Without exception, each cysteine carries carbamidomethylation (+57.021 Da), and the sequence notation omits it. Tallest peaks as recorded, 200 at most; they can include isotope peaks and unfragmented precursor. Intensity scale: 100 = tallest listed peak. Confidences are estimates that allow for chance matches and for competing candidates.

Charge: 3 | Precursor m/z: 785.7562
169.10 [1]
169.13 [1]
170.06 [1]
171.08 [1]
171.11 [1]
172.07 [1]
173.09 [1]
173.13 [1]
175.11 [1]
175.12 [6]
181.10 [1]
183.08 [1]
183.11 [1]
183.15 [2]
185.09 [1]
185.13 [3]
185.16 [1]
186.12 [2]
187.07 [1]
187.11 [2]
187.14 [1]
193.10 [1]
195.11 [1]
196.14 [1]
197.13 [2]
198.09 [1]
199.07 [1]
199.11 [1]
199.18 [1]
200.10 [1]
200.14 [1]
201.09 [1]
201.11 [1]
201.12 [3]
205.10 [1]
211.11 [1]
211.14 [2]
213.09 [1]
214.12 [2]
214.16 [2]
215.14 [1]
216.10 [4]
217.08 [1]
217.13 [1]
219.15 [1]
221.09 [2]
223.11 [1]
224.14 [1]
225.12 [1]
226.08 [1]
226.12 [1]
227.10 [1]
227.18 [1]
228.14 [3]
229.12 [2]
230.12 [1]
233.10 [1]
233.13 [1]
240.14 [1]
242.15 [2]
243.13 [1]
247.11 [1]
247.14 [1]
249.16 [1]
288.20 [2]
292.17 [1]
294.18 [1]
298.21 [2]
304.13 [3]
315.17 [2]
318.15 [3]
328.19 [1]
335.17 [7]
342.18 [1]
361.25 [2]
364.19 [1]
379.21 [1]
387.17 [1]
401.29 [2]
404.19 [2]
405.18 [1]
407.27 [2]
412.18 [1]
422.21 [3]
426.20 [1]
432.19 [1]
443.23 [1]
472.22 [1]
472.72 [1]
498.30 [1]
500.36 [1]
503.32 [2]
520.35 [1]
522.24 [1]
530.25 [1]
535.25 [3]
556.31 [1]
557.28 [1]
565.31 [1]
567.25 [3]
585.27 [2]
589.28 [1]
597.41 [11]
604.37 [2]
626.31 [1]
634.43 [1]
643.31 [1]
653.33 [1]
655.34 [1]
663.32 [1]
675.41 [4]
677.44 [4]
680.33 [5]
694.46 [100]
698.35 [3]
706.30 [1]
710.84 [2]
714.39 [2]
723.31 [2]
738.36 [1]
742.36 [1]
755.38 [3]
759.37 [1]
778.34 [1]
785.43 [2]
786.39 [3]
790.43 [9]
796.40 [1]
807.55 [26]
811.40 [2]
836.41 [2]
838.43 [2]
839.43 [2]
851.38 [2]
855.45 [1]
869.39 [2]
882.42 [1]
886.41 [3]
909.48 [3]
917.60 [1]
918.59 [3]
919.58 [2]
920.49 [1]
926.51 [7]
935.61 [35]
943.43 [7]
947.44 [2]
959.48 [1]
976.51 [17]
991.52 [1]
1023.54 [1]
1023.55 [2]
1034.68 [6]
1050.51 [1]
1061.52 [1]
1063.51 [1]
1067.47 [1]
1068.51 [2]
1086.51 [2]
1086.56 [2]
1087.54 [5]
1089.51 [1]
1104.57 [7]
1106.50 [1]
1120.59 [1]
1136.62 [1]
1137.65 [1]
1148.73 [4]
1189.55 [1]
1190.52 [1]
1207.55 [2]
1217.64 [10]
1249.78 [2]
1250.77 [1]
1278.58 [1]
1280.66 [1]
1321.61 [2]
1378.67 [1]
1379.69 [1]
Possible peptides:
#1 [Carbamyl]-YKSYIGMGYTNVQLPPVILR (tentative)
#2 YK[Carbamyl]SYIGMGYTNVQLPPVILR (speculative)
These differ only in where the modification sits.
Organism: Enterobacter cloacae
Observed mass: 2354.247 Da
Peak assignments, taking the likeliest candidate:
ion	m/z
PV-CO internal	169.13
IG internal	171.11
y1	175.12
LP-CO internal	183.15
NV-CO internal	186.12
GY-CO internal	193.10
PP internal	195.11
PV internal	197.13
TN-H2O internal	198.09
IL-CO internal	199.18
VQ-CO internal	200.14
LP internal	211.14
NV internal	214.12
QL-CO internal	214.16
TN internal	216.10
GY internal	221.09
IL internal	227.18
VQ internal	228.14
QL internal	242.15
y2	288.20
PPV internal	294.18
TNV internal	315.17
b2-NH3	318.15
b2	335.17
NVQ internal	342.18
SYI internal	364.19
y3	401.29
b3-H2O	404.19
b3-NH3	405.18
LPPV internal	407.27
b3	422.21
TNVQ internal	443.23
b8 2+	472.22
b8 2+ isotope	472.72
y4	500.36
PPVIL internal	520.35
a4	557.28
b4-H2O	567.25
b4	585.27
y5	597.41
y6-NH3	677.44
y6	694.46
b5	698.35
b12 2+	710.84
b6-NH3	738.36
b6	755.38
y7	807.55
b7-NH3	869.39
b7	886.41
y8-NH3	918.59
y8	935.61
b8	943.43
y9	1034.68
b9	1106.50
y10	1148.73
b10-H2O	1189.55
b10-NH3	1190.52
b10	1207.55
y11	1249.78

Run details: Species of origin: Enterobacter cloacae. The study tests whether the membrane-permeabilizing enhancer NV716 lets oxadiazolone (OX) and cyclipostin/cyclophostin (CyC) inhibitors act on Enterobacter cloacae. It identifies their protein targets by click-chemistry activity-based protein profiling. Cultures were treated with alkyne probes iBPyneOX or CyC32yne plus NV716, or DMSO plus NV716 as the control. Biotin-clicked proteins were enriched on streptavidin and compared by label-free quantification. Sample details: strain: ATCC 23355; material: cell lysate; extract: streptavidin enrichment of click-labelled proteins. Cleavage enzyme: trypsin. Instrument of acquisition: Q Exactive Plus. Fragments with a clear isotope pattern were recalculated as singly charged ions.